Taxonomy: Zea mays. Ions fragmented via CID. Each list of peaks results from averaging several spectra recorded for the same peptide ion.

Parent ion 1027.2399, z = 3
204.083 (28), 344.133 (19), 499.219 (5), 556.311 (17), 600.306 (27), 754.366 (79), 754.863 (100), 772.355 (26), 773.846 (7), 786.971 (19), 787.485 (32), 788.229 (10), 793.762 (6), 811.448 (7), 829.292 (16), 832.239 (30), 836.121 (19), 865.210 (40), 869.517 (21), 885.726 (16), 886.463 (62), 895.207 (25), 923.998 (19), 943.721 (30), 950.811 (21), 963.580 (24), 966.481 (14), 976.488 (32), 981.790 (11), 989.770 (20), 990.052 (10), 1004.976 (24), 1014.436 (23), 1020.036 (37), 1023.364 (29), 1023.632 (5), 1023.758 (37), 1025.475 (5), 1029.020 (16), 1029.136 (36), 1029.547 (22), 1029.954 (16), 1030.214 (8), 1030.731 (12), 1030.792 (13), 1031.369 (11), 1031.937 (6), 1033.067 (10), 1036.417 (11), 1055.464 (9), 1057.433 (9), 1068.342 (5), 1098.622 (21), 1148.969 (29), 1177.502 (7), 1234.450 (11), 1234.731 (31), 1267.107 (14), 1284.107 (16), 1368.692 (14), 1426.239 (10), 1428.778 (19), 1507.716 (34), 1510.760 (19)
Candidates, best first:
- RAPAVYPIGPVLPLKPPSAPGDGEQVVAQR, 60%
Identified fragments: 754.863 [y15++ 13C], 754.366 [y15++], 886.463 [y8], 1507.716 [y15], 787.485 [b15++ 13C], 1234.731 [b12], 1029.547 [y20++], 786.971 [b15++], 811.448 [y7-H2O]